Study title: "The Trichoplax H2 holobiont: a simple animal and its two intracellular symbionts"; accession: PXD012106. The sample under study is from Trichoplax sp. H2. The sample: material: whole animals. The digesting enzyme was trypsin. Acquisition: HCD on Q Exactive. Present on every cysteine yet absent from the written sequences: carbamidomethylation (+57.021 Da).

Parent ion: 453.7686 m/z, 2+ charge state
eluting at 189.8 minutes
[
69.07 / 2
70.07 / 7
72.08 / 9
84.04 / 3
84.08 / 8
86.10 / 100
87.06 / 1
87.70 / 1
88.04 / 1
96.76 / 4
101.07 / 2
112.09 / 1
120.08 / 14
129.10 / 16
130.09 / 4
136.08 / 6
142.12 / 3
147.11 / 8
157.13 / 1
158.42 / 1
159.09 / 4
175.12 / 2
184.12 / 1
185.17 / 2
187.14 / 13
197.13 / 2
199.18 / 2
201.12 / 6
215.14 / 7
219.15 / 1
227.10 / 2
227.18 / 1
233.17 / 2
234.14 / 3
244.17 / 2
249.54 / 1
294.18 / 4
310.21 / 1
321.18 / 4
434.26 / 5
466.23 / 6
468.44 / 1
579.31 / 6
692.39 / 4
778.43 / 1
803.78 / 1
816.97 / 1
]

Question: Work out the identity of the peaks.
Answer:
* 86.10 = L/I immonium
* 129.10 = y1-H2O
* 120.08 = F immonium
* 187.14 = a2
* 147.11 = y1
* 84.08 = K-NH3 immonium
* 215.14 = b2
* 466.23 = y4
* 579.31 = y5
* 294.18 = y2
* 130.09 = y1-NH3
* 692.39 = y6
* 197.13 = b2-H2O
* 199.18 = internal II-CO
* 227.18 = internal II
* 88.04 = D immonium
* 310.21 = b3-H2O

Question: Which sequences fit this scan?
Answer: ITIIGDFK
Assignment confidence: 0.98